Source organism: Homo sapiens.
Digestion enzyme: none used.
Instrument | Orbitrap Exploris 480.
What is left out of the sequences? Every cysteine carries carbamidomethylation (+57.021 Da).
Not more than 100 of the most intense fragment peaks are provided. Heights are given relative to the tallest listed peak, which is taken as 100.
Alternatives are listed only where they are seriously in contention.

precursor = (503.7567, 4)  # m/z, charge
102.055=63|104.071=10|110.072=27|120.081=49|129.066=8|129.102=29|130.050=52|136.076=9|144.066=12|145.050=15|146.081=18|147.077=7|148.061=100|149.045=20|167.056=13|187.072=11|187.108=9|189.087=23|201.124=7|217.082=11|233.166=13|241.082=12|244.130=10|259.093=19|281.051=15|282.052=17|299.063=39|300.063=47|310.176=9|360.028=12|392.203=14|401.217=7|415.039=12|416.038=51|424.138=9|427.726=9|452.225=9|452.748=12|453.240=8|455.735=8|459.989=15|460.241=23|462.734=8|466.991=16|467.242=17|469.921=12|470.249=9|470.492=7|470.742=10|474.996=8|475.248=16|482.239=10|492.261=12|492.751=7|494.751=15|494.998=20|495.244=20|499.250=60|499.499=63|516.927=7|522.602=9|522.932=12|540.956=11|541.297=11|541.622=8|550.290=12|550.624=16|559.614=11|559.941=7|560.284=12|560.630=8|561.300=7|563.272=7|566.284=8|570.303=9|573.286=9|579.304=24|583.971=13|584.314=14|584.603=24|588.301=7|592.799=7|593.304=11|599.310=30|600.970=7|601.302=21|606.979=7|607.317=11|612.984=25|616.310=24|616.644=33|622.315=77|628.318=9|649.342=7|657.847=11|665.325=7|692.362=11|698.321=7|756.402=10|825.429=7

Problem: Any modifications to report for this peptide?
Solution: None.

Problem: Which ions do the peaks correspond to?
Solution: 148.061 is y1+, 601.302 is y10++, 657.847 is y11++, 599.310 is y15+++, 474.996 is y16++++, 217.082 is b2+, 482.239 is b4+, 698.321 is b6+, 588.301 is b10++, 522.602 is b13+++, 579.304 is b15+++, 622.315 is b16+++, 130.050 is y1-H2O+, 259.093 is y2-H2O+, 592.799 is y10-NH3++, 649.342 is y11-NH3++, 189.087 is a2+, 499.250 is precursor-H2O++++, 499.499 is precursor-NH3++++, 102.055 is E immonium, 110.072 is H immonium, 120.081 is F immonium, 475.248 is y16++++ iso1, 522.932 is b13+++ iso1

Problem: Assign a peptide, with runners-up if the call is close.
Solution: DTHKSEIAHRFKDLGEE (probable, 90%)